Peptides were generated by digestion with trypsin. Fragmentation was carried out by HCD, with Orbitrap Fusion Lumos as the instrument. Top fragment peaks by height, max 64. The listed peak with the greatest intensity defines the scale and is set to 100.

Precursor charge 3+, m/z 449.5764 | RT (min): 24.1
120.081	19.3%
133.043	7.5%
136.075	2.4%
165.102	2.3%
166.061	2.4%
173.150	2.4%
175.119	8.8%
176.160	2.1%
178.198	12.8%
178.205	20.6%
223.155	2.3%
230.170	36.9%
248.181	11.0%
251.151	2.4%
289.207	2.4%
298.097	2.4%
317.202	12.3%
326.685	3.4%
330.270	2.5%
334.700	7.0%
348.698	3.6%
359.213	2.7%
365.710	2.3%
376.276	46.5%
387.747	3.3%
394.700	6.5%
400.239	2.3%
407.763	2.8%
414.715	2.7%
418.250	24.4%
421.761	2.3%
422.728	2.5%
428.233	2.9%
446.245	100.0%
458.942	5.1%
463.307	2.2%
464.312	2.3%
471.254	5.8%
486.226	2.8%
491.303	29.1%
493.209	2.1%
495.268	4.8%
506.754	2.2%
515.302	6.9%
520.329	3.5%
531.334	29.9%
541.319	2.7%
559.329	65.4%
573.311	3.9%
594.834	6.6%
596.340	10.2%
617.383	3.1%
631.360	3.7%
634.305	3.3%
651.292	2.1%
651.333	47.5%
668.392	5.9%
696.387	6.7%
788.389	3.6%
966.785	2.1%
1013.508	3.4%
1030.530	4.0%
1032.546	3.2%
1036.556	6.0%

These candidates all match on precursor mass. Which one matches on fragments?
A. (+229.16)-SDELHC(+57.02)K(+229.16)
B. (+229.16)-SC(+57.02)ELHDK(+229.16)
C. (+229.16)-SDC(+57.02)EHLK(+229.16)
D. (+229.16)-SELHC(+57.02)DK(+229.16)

D, that is, (+229.16)-SELHC(+57.02)DK(+229.16).

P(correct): 0.99
Fragment ions:
133.043	imm C(cam)
223.155	LH-CO internal
230.170	cleaved tag
251.151	LH internal
289.207	a1
298.097	HC(+57.02) internal
317.202	b1
348.698	b4^2+
376.276	y1
394.700	y4^2+
418.250	a2
428.233	b2-H2O
446.245	b2
486.226	b6^2+
491.303	y2
506.754	y6-H2O^2+
531.334	a3
541.319	b3-H2O
559.329	b3
634.305	y3-NH3
651.333	y3
668.392	a4
696.387	b4
788.389	y4